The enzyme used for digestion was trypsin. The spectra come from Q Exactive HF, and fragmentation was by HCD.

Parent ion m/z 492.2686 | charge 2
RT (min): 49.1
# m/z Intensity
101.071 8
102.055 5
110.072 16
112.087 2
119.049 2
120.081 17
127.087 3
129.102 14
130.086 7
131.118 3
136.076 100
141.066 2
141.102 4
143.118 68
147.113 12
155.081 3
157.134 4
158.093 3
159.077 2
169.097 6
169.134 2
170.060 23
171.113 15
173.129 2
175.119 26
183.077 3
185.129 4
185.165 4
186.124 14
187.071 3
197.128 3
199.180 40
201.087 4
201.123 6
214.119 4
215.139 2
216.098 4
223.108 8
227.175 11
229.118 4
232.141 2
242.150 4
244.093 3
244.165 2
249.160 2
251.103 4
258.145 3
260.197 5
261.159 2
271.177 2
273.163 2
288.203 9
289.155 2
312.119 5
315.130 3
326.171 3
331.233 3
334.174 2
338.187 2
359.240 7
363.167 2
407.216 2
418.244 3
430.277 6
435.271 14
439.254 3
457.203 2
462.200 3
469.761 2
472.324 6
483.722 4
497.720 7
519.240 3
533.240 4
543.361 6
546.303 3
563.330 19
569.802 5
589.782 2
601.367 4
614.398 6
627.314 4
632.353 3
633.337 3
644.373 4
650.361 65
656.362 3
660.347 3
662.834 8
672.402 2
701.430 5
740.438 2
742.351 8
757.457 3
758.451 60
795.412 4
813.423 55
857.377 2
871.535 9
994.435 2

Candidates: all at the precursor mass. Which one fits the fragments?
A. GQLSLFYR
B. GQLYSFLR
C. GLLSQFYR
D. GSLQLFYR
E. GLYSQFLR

Option E.

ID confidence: very high
Annotated peaks: 101.071 = immonium Q, 112.087 = immonium R-NH3, 120.081 = immonium F, 136.076 = immonium Y, 143.118 = a2, 158.093 = y1-NH3, 171.113 = b2, 175.119 = y1, 216.098 = internal-SQ, 223.108 = internal-YS-CO, 251.103 = internal-YS, 261.159 = internal-FL, 271.177 = y2-NH3, 288.203 = y2, 334.174 = b3, 363.167 = internal-SQF, 407.216 = y6^2+, 418.244 = y3-NH3, 435.271 = y3, 546.303 = y4-NH3, 563.330 = y4, 632.353 = y5-H2O, 633.337 = y5-NH3, 650.361 = y5, 795.412 = y6-H2O, 813.423 = y6
Probably co-isolated: LLGSALALAR, 2+, precursor 492.81. Ions: 227.175 = b2, 359.240 = y3, 430.277 = y4, 543.361 = y5, 614.398 = y6, 701.430 = y7, 758.451 = y8, 871.535 = y9